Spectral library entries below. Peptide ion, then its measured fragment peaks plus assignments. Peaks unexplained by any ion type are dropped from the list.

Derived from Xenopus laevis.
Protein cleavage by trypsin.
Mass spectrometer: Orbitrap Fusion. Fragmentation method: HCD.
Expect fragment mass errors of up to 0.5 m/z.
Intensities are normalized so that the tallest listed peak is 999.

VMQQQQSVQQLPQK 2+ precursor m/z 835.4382
BEGIN PEAKS
372.14:999 (y3+)
927.37:285 (y8+)
257.08:265 (y2-H2O+)
1055.43:254 (y9+)
1183.53:245 (y10+)
485.24:222 (y4+)
203.10:194 (a2+)
373.16:186 (y3+ 13C)
928.40:175 (y8+ 13C)
741.40:169 (y6+)
711.39:162 (y12-H2O++)
1038.42:130 (y9-NH3+)
1184.47:127 (y10+ 13C)
615.15:124 (b5+)
1056.51:115 (y9+ 13C)
742.40:106 (y6+ 13C)
231.17:106 (b2+)
724.30:98 (y6-NH3+)
359.23:90 (b3+)
486.98:90 (b4+)
1167.51:80 (b10-H2O+)
354.14:80 (y3-H2O+)
840.44:72 (y7+)
1311.63:70 (y11+)
613.37:63 (y5+)
486.12:57 (y4+ 13C)
130.12:57 (y1-NH3+)
467.21:57 (y4-H2O+)
812.36:53 (b7-H2O+)
598.17:50 (b5-NH3+)
129.08:50 (y1-H2O+)
1294.58:41 (y11-NH3+)
1422.70:40 (y12-NH3+)
1395.47:38 (b12+)
830.50:38 (b7+)
1281.60:36 (b11-NH3+)
1282.46:31 (b11-NH3+ 13C)
1295.54:28 (y11-NH3+ 13C)
1423.58:24 (y12-NH3+ 13C)
1439.54:21 (y12+)
END PEAKS
Probability correct: 99%

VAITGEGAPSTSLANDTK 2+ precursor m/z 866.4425
BEGIN PEAKS
1033.40:999 (y10+)
1034.41:609 (y10+ 13C)
1161.40:398 (y12+)
1162.48:276 (y12+ 13C)
1347.49:230 (y14+)
477.14:207 (y4+)
385.24:136 (b4+)
147.09:128 (y1+)
129.10:124 (y1-H2O+)
171.08:121 (b2+)
548.17:115 (y5+)
284.14:105 (b3+)
517.10:102 (y10++)
699.10:100 (b8+)
1448.56:97 (y15+)
1015.41:80 (y10-H2O+)
1104.47:74 (y11+)
671.24:73 (a8+)
600.23:71 (a7+)
1351.62:60 (b15-H2O+)
1237.43:51 (b14-H2O+)
1585.78:44 (b17+)
1290.43:41 (y13+)
1449.55:37 (y15+ 13C)
END PEAKS
Probability correct: 99%